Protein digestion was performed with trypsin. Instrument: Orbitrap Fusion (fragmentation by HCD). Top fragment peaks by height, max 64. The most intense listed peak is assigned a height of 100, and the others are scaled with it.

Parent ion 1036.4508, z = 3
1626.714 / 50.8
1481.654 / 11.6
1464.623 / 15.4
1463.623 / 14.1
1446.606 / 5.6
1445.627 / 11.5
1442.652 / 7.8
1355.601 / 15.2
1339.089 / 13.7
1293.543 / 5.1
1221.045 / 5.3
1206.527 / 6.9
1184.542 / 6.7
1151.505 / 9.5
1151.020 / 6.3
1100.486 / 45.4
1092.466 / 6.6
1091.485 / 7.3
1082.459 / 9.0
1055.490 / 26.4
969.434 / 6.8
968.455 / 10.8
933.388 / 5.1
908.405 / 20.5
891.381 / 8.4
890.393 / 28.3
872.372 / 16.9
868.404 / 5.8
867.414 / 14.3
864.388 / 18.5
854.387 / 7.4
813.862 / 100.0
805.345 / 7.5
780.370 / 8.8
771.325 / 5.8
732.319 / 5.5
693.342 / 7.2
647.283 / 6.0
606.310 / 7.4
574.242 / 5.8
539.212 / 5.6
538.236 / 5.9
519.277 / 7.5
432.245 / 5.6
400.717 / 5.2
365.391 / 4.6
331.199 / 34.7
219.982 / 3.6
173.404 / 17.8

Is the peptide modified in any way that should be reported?
Yes. What should be reported: deamidation on Q23.

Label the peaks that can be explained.
331.199: y3; 432.245: y4; 519.277: y5; 606.310: y6; 693.342: y7; 780.370: y8; 867.414: y9; 968.455: y10; 1055.490: y11; 1184.542: y12; 1355.601: y14; 1442.652: y15; 1626.714: y17; 813.862: y17++; 864.388: y18++; 1100.486: y23++; 1151.020: y24++; 908.405: b11; 1092.466: b13; 1206.527: b14; 1293.543: b15; 1481.654: b17; 805.345: y17-NH3++; 1091.485: y23-H2O++; 890.393: b11-H2O; 1463.623: b17-H2O; 1464.623: b17-NH3

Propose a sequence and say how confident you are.
1. TSTAAGGSSSTPSNSSTPSSGNQ[Deamidated]STSSSSSTPSK, 0.85
2. TSTAAGGSSSTPSNSSTPSSGN[Deamidated]QSTSSSSSTPSK, 0.15
These differ only in where the modification sits.

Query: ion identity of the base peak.
The peak at m/z 813.862 belongs to y17++, i.e. the last 17 residues (PSSGNQSTSSSSSTPSK), charge 2+.

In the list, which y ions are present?
y3, y4, y5, y6, y7, y8, y9, y10, y11, y12, y14, y15, y17, y18, y23 and y24.

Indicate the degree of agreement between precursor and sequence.
m/z calculated: 1036.4504. Resulting error: +0.4 ppm.